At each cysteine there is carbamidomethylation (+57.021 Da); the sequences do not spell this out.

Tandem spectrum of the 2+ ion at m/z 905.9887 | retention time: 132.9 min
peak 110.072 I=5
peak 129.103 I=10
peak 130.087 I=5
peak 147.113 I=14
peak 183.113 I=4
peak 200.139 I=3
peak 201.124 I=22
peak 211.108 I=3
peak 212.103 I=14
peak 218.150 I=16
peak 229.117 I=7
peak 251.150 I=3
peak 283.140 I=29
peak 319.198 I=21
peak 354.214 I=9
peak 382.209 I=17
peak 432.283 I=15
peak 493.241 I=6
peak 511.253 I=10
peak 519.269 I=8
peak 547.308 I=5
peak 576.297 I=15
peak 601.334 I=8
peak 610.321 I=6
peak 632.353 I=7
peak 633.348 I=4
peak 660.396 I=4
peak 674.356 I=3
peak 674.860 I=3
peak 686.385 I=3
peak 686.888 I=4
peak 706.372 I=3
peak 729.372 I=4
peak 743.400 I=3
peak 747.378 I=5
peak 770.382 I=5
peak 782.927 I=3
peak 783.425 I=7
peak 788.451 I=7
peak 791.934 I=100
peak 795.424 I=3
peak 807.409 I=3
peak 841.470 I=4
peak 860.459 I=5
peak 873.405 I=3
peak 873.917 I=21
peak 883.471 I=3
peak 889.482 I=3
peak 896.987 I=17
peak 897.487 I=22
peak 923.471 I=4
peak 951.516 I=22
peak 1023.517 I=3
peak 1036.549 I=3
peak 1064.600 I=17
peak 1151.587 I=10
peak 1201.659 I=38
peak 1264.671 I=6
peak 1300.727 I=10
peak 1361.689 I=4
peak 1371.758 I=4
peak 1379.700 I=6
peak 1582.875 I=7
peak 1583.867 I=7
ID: EVPNAVHLYQLDITAK, probability 99%
Modified residues: none | Error: +0.2 ppm | Cleavages seen: 15 of 15 | From protein: NADH dehydrogenase [ubiquinone] 1 alpha subcomplex subunit 6 (NDUFA6, A0A1D5P4B1) | Residues: 36-51 | Species: Gallus gallus
Peak annotations:
peak 110.072 I=5 imm. H
peak 129.103 I=10 y1-H2O
peak 130.087 I=5 y1-NH3
peak 147.113 I=14 y1
peak 183.113 I=4 unassigned
peak 200.139 I=3 y2-H2O
peak 201.124 I=22 a2
peak 211.108 I=3 b2-H2O
peak 212.103 I=14 int PN
peak 218.150 I=16 y2
peak 229.117 I=7 b2
peak 251.150 I=3 int HL
peak 283.140 I=29 int PNA
peak 319.198 I=21 y3
peak 354.214 I=9 unassigned
peak 382.209 I=17 int VPNA
peak 432.283 I=15 y4
peak 493.241 I=6 b5-H2O
peak 511.253 I=10 b5
peak 519.269 I=8 int PNAVH
peak 547.308 I=5 y5
peak 576.297 I=15 b10++
peak 601.334 I=8 y10++
peak 610.321 I=6 b6
peak 632.353 I=7 int PNAVHL
peak 633.348 I=4 unassigned
peak 660.396 I=4 y6
peak 674.356 I=3 unassigned
peak 674.860 I=3 unassigned
peak 686.385 I=3 y12++
peak 686.888 I=4 y12++ iso1
peak 706.372 I=3 unassigned
peak 729.372 I=4 b7-H2O
peak 743.400 I=3 y13++
peak 747.378 I=5 b7
peak 770.382 I=5 unassigned
peak 782.927 I=3 y14-H2O++
peak 783.425 I=7 y14-NH3++
peak 788.451 I=7 y7
peak 791.934 I=100 y14++
peak 795.424 I=3 unassigned
peak 807.409 I=3 unassigned
peak 841.470 I=4 y15++
peak 860.459 I=5 b8
peak 873.405 I=3 unassigned
peak 873.917 I=21 unassigned
peak 883.471 I=3 unassigned
peak 889.482 I=3 unassigned
peak 896.987 I=17 precursor-H2O++
peak 897.487 I=22 precursor-H2O++ iso1
peak 923.471 I=4 unassigned
peak 951.516 I=22 y8
peak 1023.517 I=3 b9
peak 1036.549 I=3 unassigned
peak 1064.600 I=17 y9
peak 1151.587 I=10 b10
peak 1201.659 I=38 y10
peak 1264.671 I=6 b11
peak 1300.727 I=10 y11
peak 1361.689 I=4 b12-H2O
peak 1371.758 I=4 y12
peak 1379.700 I=6 b12
peak 1582.875 I=7 y14
peak 1583.867 I=7 y14 iso1

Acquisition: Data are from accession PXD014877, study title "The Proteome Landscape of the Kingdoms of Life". Cleaved with trypsin. Precursors were fragmented using HCD; instrument: Q Exactive.